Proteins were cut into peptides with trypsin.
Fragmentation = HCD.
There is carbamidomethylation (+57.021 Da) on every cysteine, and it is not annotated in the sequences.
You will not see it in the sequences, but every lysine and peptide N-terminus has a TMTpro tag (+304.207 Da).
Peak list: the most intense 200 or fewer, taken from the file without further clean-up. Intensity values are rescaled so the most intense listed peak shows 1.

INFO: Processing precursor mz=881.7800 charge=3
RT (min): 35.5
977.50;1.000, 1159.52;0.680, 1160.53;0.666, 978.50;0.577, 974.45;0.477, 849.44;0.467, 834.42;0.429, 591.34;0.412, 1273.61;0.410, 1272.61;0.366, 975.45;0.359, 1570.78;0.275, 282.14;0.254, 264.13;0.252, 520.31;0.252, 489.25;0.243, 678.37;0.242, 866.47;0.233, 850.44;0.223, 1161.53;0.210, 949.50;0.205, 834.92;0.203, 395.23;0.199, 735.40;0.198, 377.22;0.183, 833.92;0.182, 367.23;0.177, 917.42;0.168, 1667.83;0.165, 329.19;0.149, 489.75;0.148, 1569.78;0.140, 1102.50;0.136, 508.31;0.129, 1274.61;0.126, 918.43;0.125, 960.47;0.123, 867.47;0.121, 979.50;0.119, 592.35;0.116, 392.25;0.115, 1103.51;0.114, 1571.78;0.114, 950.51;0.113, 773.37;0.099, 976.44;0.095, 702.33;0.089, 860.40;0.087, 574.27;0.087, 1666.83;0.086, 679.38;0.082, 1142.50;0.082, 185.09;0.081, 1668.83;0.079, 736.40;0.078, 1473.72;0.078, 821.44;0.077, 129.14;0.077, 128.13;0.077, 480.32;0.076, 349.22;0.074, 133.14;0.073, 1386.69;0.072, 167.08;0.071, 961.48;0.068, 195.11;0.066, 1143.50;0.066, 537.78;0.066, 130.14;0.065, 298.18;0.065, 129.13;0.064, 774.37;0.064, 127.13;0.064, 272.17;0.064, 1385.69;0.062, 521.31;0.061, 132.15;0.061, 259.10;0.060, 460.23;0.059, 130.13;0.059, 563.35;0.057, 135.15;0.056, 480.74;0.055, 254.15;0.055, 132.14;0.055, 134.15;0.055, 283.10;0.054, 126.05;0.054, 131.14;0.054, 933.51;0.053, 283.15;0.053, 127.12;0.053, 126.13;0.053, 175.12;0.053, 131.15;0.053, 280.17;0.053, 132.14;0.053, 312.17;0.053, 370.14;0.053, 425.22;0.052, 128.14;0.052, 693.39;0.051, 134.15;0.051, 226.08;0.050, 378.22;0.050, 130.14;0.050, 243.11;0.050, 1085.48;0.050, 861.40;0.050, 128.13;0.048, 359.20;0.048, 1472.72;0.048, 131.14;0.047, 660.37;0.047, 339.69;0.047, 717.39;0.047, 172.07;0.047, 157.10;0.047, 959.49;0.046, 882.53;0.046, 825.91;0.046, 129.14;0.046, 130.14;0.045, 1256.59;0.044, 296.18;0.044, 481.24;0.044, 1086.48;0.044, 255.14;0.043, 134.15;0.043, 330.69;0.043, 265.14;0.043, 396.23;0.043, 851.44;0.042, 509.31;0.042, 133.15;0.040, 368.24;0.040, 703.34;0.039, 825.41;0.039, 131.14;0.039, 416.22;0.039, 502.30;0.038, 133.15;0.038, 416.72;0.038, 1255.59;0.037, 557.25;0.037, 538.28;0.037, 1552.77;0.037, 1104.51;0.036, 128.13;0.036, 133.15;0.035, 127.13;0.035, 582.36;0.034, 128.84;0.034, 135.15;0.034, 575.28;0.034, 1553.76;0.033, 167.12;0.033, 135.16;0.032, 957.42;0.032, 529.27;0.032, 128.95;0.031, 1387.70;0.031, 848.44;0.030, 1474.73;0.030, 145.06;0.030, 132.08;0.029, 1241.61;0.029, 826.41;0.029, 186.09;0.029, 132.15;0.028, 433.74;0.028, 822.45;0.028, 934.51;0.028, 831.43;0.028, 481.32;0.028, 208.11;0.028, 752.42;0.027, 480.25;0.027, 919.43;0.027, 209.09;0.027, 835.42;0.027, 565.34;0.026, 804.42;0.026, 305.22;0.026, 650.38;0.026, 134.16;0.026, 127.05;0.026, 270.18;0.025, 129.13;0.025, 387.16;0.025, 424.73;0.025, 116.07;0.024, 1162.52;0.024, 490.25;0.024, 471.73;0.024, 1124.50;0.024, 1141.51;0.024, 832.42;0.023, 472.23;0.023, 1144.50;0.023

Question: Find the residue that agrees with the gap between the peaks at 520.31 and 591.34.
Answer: It works out to 71.03, which fits alanine (A) (residue mass 71.04).

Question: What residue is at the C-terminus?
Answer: Arginine [R].

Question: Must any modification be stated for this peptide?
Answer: No reportable modification.

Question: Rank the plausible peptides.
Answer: SQASGNQPPSILGQGGSAQNMGPR (very strong)

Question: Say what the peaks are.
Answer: 175.12 -> y1, 272.17 -> y2, 329.19 -> y3, 460.23 -> y4, 574.27 -> y5, 702.33 -> y6, 773.37 -> y7, 860.40 -> y8, 917.42 -> y9, 974.45 -> y10, 1102.50 -> y11, 1159.52 -> y12, 1272.61 -> y13, 1385.69 -> y14, 1472.72 -> y15, 1569.78 -> y16, 1666.83 -> y17, 833.92 -> y17²⁺, 392.25 -> b1, 520.31 -> b2, 591.34 -> b3, 678.37 -> b4, 735.40 -> b5, 849.44 -> b6, 977.50 -> b7, 255.14 -> y2-NH3, 312.17 -> y3-NH3, 557.25 -> y5-NH3, 957.42 -> y10-NH3, 1085.48 -> y11-NH3, 1141.51 -> y12-H2O, 1142.50 -> y12-NH3, 1255.59 -> y13-NH3, 825.41 -> y17-NH3²⁺, 502.30 -> b2-H2O, 660.37 -> b4-H2O, 717.39 -> b5-H2O, 831.43 -> b6-H2O, 959.49 -> b7-H2O, 960.47 -> b7-NH3, 1241.61 -> b10-NH3, 563.35 -> a3, 650.38 -> a4, 821.44 -> a6, 949.50 -> a7, 127.05 -> int. SG-H2O, 145.06 -> int. SG, 157.10 -> int. PS-CO, 167.08 -> int. PS-H2O, 167.12 -> int. PP-CO, 172.07 -> int. GN, 185.09 -> int. PS, 186.09 -> int. GQ, 195.11 -> int. PP, 243.11 -> int. NQ, 259.10 -> int. SGN, 264.13 -> int. PPS-H2O, 280.17 -> int. PSI-H2O, 282.14 -> int. PPS, 298.18 -> int. PSI, 387.16 -> int. SGNQ, 395.23 -> int. PPSI, 508.31 -> int. PPSIL, 565.34 -> int. PPSILG, 305.22 -> whole tag, 126.13 -> reporter ion, 127.12 -> reporter ion, 127.13 -> reporter ion, 127.13 -> reporter ion, 128.13 -> reporter ion, 128.13 -> reporter ion, 128.13 -> reporter ion, 128.14 -> reporter ion, 129.13 -> reporter ion, 129.13 -> reporter ion, 129.14 -> reporter ion, 129.14 -> reporter ion, 130.13 -> reporter ion, 130.14 -> reporter ion, 130.14 -> reporter ion, 130.14 -> reporter ion, 131.14 -> reporter ion, 131.14 -> reporter ion, 131.14 -> reporter ion, 131.15 -> reporter ion, 132.14 -> reporter ion, 132.14 -> reporter ion, 132.15 -> reporter ion, 132.15 -> reporter ion, 133.14 -> reporter ion, 133.15 -> reporter ion, 133.15 -> reporter ion, 133.15 -> reporter ion, 134.15 -> reporter ion, 134.15 -> reporter ion, 134.15 -> reporter ion, 134.16 -> reporter ion, 135.15 -> reporter ion, 135.15 -> reporter ion, 135.16 -> reporter ion, 265.14 -> int. PPS-H2O+i, 283.15 -> int. PPS+i, 396.23 -> int. PPSI+i, 509.31 -> int. PPSIL+i, 521.31 -> b2+i, 575.28 -> y5+i, 592.35 -> b3+i, 679.38 -> b4+i, 703.34 -> y6+i, 736.40 -> b5+i, 774.37 -> y7+i, 822.45 -> a6+i, 825.91 -> y17-NH3²⁺+i, 826.41 -> y17-NH3²⁺+2i, 850.44 -> b6+i, 851.44 -> b6+2i, 861.40 -> y8+i, 918.43 -> y9+i, 919.43 -> y9+2i, 950.51 -> a7+i, 961.48 -> b7-NH3+i, 975.45 -> y10+i, 976.44 -> y10+2i, 978.50 -> b7+i, 979.50 -> b7+2i, 1086.48 -> y11-NH3+i, 1103.51 -> y11+i, 1104.51 -> y11+2i, 1143.50 -> y12-NH3+i, 1144.50 -> y12-NH3+2i, 1160.53 -> y12+i, 1161.53 -> y12+2i, 1162.52 -> y12+3i, 1256.59 -> y13-NH3+i, 1273.61 -> y13+i, 1274.61 -> y13+2i, 1386.69 -> y14+i, 1387.70 -> y14+2i, 1473.72 -> y15+i, 1474.73 -> y15+2i, 1667.83 -> y17+i, 1668.83 -> y17+2i

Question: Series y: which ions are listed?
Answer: y1, y2, y3, y4, y5, y6, y7, y8, y9, y10, y11, y12, y13, y14, y15, y16 and y17.

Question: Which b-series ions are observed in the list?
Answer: b1, b2, b3, b4, b5, b6 and b7.

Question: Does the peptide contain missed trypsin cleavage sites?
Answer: No missed cleavages.